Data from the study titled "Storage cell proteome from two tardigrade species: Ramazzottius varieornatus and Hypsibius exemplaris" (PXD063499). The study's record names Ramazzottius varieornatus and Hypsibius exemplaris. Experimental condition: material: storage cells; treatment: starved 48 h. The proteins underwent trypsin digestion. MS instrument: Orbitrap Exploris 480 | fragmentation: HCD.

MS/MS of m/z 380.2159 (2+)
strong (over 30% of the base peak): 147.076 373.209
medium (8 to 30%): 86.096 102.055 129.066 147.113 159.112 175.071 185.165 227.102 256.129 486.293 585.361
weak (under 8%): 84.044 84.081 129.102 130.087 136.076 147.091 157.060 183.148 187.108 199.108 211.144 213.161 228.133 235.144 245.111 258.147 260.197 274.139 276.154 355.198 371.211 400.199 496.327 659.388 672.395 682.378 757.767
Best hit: SSVIPEK
ID confidence: 0.99
PTMs: none; Formula: C33H58N8O12; Calculated monoisotopic mass: 758.4174 Da; Precursor mass error: -0.2 ppm; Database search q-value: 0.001; Protein: Uncharacterized protein (BV898_06842, A0A1W0WVI5); Location: 759-765; Protein's organism: Hypsibius exemplaris; Stretches of unproven order: none
Fragment matches: y(3) at 373.209, a(2) at 147.076, y(4) at 486.293, b(3)-18 at 256.129, b(2) at 175.071, y(1) at 147.113, PE internal at 227.102, y(5) at 585.361, immonium L/I at 86.096, immonium E at 102.055, SV-28 internal at 159.112, VI-28 internal at 185.165, y(2) at 276.154, y(6) at 672.395, b(3) at 274.139, SV internal at 187.108, y(3)-18 at 355.198, y(1)-18 at 129.102, y(1)-17 at 130.087, PE-28 internal at 199.108, p-18^2+ at 371.211, immonium K-17 at 84.081, y(2)-18 at 258.147, VI internal at 213.161, IP internal at 211.144, b(2)-18 at 157.060, IP-28 internal at 183.148, immonium E-18 at 84.044